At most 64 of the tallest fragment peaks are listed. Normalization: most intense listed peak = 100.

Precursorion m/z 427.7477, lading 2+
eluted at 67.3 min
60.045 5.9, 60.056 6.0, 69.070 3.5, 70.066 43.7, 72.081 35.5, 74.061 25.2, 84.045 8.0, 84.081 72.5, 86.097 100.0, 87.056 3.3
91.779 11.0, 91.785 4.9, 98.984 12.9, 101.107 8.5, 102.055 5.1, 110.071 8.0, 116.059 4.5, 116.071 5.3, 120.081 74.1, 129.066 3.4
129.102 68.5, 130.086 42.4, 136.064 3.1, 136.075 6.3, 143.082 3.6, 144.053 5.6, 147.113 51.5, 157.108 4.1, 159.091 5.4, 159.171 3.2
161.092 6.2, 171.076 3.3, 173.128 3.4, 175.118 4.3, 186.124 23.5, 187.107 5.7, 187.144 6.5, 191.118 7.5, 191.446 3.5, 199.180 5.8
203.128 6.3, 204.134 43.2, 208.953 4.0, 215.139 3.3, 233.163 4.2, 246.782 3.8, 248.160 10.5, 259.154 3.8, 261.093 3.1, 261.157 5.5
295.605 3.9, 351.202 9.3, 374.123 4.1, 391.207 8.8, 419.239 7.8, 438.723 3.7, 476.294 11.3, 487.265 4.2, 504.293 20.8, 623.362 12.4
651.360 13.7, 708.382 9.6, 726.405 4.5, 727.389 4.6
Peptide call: RFSLFGK (0.98)
Monoisotopic mass: 853.4810 Da | Mass error: -0.2 ppm | Share of listed intensity explained: 66% | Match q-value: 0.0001 | Residues whose order the peaks leave open: R1-S3
Fragment annotation: {"y1 +K": 147.113, "y2 +G": 204.134, "y3 +F": 351.202, "b3 +RFS": 391.207, "b4 +L": 504.293, "b5 +F": 651.360, "b6 +G": 708.382, "y1-H2O": 129.102, "y1-NH3": 130.086, "y2-H2O": 186.124, "y2-NH3": 187.107, "b4-NH3": 487.265, "a4": 476.294, "a5": 623.362, "prec-NH3(2+)": 419.239, "internal LF-CO": 233.163, "internal LF": 261.157, "imm. S": 60.045, "imm. K-NH3": 84.081, "imm. L/I": 86.097, "imm. K": 101.107, "imm. F": 120.081}

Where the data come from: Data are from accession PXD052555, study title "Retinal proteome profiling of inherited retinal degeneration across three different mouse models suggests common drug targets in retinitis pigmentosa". The biological source of the sample is Mus musculus. Experimental condition: material: retina; genotype: wild type; health: healthy; time: postnatal day 38; setting: dark rearing to postnatal day 28, then cyclic light rearing for 9 days; sex: female. Digestion enzyme: trypsin. How were the spectra acquired? On Q Exactive, using HCD.